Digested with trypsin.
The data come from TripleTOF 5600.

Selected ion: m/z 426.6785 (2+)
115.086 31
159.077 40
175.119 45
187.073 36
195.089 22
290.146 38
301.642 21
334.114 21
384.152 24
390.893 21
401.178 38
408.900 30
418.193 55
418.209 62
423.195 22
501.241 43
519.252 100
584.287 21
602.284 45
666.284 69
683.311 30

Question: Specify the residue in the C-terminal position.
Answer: R, arginine.

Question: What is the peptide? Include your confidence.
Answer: DAM(ox)TQDR
How sure: 99%

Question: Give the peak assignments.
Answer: 175.119 (y1), 290.146 (y2), 418.209 (y3), 519.252 (y4), 666.284 (y5), 187.073 (b2), 401.178 (y3-NH3), 501.241 (y4-H2O), 159.077 (a2)

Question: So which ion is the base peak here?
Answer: The ion at m/z 519.252 is y4, corresponding to the last 4 residues (TQDR), charge 1+.

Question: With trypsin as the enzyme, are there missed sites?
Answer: Zero missed sites.

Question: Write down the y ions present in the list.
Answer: y1, y2, y3, y4 and y5.